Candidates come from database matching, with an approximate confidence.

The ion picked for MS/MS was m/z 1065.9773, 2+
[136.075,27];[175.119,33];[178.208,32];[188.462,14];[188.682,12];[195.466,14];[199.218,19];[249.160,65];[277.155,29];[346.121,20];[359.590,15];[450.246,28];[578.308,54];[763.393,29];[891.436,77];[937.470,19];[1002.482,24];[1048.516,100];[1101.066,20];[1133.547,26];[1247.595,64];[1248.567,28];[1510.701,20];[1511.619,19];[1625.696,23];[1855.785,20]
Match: YITEDDFNNQQNAQFQR (secure)
Modified residues: none
Elemental formula: C91H131N27O33
Share of listed intensity explained: 55%
Cleavages seen: 8 of 16
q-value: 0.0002
Protein: Pseudouridylate synthase 1 homolog (LOC113501703, A0A7E5WEX5)
Species: Trichoplusia ni
Identified fragments: 175.119: y1 +R | 450.246: y3 +FQ | 578.308: y4 +Q | 763.393: y6 +NA | 891.436: y7 +Q | 1133.547: y9 +NQ | 1247.595: y10 +N | 277.155: b2 +YI | 1002.482: y8-NH3 | 249.160: a2 | 136.075: immonium Y

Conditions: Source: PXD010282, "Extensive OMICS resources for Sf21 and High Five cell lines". The study's record names Spodoptera frugiperda and Trichoplusia ni. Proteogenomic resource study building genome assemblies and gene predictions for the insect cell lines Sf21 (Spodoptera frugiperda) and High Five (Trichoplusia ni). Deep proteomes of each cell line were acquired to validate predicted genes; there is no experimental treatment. Recorded for this sample: strain: High Five; material: cells; extract: tryptic peptides, high pH reversed-phase prefractionated; method: MaxQuant Andromeda peak list, HCD FTMS. The peptides come from proteins digested with trypsin. Where isotope peaks gave a fragment's charge, it was converted to its singly charged m/z.